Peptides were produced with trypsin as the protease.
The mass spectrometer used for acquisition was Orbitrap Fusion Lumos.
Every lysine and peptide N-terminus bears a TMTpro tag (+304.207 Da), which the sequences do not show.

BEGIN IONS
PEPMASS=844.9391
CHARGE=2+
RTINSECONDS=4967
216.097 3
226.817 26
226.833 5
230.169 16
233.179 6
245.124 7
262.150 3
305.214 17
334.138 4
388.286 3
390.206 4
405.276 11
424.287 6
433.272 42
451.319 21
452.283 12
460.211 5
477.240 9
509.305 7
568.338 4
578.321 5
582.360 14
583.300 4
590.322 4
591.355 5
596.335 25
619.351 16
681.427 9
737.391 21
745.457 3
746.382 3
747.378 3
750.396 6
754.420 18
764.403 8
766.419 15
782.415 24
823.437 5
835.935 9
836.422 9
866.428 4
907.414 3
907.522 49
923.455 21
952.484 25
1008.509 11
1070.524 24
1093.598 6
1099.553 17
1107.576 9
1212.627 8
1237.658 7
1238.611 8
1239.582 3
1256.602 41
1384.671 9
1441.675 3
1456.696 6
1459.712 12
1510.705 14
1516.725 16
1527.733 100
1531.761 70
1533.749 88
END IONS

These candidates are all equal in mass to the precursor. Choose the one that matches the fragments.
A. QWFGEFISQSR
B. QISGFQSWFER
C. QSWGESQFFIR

Candidate A.

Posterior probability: 0.99
Explained peaks: {"245.124": "y2-NH3", "262.150": "y2", "305.214": "tag ion", "334.138": "int. FGE", "390.206": "y3", "405.276": "a1", "433.272": "b1", "460.211": "y4-NH3", "477.240": "y4", "590.322": "y5", "591.355": "a2", "619.351": "b2", "737.391": "y6", "766.419": "b3", "823.437": "b4", "835.935": "precursor-H2O++", "836.422": "precursor-NH3++", "866.428": "y7", "923.455": "y8", "952.484": "b5", "1070.524": "y9", "1099.553": "b6", "1212.627": "b7", "1239.582": "y10-NH3", "1256.602": "y10"}